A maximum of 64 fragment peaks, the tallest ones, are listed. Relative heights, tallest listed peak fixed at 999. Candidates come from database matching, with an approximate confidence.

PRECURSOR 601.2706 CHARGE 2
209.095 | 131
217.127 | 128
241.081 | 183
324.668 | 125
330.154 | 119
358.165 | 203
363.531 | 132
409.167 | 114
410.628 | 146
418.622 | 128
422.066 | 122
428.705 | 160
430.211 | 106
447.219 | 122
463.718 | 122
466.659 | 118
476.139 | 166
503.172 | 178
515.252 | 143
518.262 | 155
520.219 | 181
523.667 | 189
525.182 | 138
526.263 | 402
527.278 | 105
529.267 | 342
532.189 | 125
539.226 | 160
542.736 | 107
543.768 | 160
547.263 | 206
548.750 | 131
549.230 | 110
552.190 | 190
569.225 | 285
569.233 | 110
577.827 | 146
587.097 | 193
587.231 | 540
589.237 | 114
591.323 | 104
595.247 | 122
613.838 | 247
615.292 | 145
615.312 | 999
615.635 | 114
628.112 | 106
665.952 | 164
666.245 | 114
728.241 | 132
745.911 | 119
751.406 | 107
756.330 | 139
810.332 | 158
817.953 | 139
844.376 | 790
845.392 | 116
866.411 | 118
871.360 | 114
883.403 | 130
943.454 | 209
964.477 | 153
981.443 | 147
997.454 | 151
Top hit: EEVNDPAKNDA
ID confidence: 99%
Other possibilities: n/a
Modifications: none
Formula: C48H76N14O22
Calculated monoisotopic mass: 1200.5259 Da
Error: +0.7 ppm
Bonds covered: 7 of 10
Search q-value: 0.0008
From protein: Very long-chain specific acyl-CoA dehydrogenase, mitochondrial (Acadvl, P50544)
Protein positions: 115-125
Order taken from the database: N4-D5, D10-A11
Fragment assignments: y(4) (447.219), y(5) (518.262), y(6) (615.312), y(8) (844.376), y(9) (943.454), b(3) (358.165), b(5) (587.231), b(8) (883.403), b(9) (997.454), y(9)-17^2 (463.718), b(2)-18 (241.081), b(5)-18 (569.225), int(PAKND) (526.263)

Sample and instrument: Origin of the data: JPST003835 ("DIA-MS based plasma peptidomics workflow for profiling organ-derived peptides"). Sample species: Mus musculus. Sample details: material: liver; extract: endogenous peptide extract. Note that the peptides were measured with no protease digestion. Instrument for these spectra: timsTOF HT.